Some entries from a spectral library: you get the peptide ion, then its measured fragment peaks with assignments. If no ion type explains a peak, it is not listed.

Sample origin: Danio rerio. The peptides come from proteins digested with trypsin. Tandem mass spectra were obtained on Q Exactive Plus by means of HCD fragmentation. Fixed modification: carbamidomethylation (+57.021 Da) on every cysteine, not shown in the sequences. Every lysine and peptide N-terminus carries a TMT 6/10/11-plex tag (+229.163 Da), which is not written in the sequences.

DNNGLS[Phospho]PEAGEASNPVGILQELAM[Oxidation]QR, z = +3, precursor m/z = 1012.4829
169.133	38 <int(PV-CO)>
175.118	18 <y1>
187.071	12 <int(GE)>
197.128	17 <int(PV)>
227.102	13 <int(PE)>
230.169	17 <tag ion>
242.149	7 <int(LQ)>
254.149	30 <int(PVG)>
258.107	21 <int(QE)>
298.139	14 <int(PEA)>
303.176	16 <y2>
367.232	18 <int(PVGI)>
386.214	7 <y3-CH4SO>
450.211	21 <y3>
457.249	14 <y4-CH4SO>
459.236	7 <b2>
484.201	8 <int(PEAGE)>
521.248	33 <y4>
555.272	22 <b3-H2O>
570.334	11 <y5-CH4SO>
573.279	12 <b3>
630.301	11 <b4>
634.334	18 <y5>
685.874	15 <y12++>
699.373	10 <y6-CH4SO>
715.392	8 <a5>
743.385	39 <b5>
763.373	21 <y6>
812.406	100 <b6-H3PO4>
827.433	21 <y7-CH4SO>
891.431	32 <y7>
940.515	27 <y8-CH4SO>
1004.513	51 <y8>
1038.500	18 <b8-H3PO4>
1109.540	19 <b9-H3PO4>
1110.628	35 <y10-CH4SO>
1117.604	8 <y9>
1136.477	16 <b8>
1166.558	8 <b10-H3PO4>
1174.619	52 <y10>
1207.513	16 <b9>
1273.694	7 <y11>
1295.601	11 <b11-H3PO4>
1306.743	35 <y12-CH4SO>
1366.633	7 <b12-H3PO4>
1370.740	36 <y12>
1393.571	9 <b11>
1567.708	13 <b14-H3PO4>
1665.683	8 <b14>
Confidence: almost certain, 99%

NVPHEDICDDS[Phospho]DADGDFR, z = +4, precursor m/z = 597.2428
110.071	21 <imm. H>
120.080	17 <imm. F>
133.042	12 <imm. C(cam)>
158.092	5 <y1-NH3>
175.118	20 <y1>
197.127	7 <int(VP)>
230.169	27 <tag ion>
322.186	100 <y2>
339.199	17 <b4++>
344.211	6 <b1>
403.719	13 <b5++>
415.285	5 <a2>
443.280	34 <b2>
461.233	84 <b6++>
494.233	34 <y4>
517.775	27 <b7++>
609.260	41 <y5>
655.303	25 <b9++>
677.386	8 <b4>
680.297	13 <y6>
804.840	13 <b12-H3PO4++>
921.456	5 <b6>
Confidence: almost certain, 99%